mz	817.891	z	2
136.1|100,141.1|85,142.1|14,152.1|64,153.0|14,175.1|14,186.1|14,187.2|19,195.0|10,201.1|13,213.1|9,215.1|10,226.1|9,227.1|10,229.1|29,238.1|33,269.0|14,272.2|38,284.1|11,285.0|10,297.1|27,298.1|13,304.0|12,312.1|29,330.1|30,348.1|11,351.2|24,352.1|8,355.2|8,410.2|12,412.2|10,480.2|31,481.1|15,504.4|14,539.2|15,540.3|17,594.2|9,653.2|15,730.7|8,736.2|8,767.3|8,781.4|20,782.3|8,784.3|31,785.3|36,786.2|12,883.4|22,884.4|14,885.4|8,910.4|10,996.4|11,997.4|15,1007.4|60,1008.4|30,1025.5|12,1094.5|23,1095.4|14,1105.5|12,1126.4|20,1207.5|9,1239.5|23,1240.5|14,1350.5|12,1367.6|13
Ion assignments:
| m/z | ion |
|---|---|
| 175.1 | y1+ |
| 201.1 | a2+ |
| 229.1 | b2+ |
| 272.2 | y2+ |
| 312.1 | b3-H2O+ |
| 330.1 | b3+ |
| 412.2 | y4-H3PO4+ |
| 540.3 | y5-H3PO4+ |
| 653.2 | y6-H3PO4+ or y12++ |
| 781.4 | y8-H3PO4+ |
| 782.3 | y8-H3PO4+ isotope |
| 910.4 | y9-H3PO4+ |
| 997.4 | b10+ |
| 1007.4 | y10-H3PO4+ |
| 1094.5 | y11-H3PO4+ |
| 1095.4 | y11-H3PO4+ isotope |
| 1105.5 | y10+ |
| 1207.5 | y12-H3PO4+ |
What it could be:
#1 VETLSPEGALQAS[Phospho]PR (99%)
Modifications: phosphorylation on S13 | Theoretical neutral mass: 1633.7713 Da | Bonds covered: 6 of 14 | From protein: Forkhead box protein C2 (Foxc2, Q61850) | Position in protein: 227-241

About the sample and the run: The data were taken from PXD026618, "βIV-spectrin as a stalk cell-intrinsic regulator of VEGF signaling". Organism of origin: Mus musculus. Instrument: Orbitrap Fusion Lumos. Fragments were measured at unit resolution, so match them within 0.5 m/z.